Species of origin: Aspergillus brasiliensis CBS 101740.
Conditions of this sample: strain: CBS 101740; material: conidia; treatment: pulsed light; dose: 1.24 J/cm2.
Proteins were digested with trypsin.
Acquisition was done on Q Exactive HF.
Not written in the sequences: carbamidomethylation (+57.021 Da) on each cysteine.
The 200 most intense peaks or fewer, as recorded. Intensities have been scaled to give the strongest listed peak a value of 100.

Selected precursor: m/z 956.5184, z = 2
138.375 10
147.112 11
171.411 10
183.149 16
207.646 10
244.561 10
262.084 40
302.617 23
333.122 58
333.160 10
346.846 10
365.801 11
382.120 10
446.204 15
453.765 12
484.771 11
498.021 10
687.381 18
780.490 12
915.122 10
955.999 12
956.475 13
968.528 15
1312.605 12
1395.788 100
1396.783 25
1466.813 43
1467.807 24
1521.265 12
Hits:
1) M[Oxidation]NAIAPNLTALVGDLVGAR - 0.90
PTMs: oxidation on M1; Mass error: -1.3 ppm; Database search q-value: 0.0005; Source protein: Nucleolar protein 58 (ASPBRDRAFT_116204, A0A1L9UW21); Location: 282-300; Species: Aspergillus brasiliensis; Order not fixed by the main ion series: M1-N2, P6-V12, G13-R19
Annotation: 687.381 [y(7)], 1395.788 [y(14)], 1466.813 [y(15) +A], 262.084 [b(2) +M[Oxidation]N], 333.122 [b(3) +A], 446.204 [b(4) +I], 1396.783 [y(14) iso1], 1467.807 [y(15) iso1]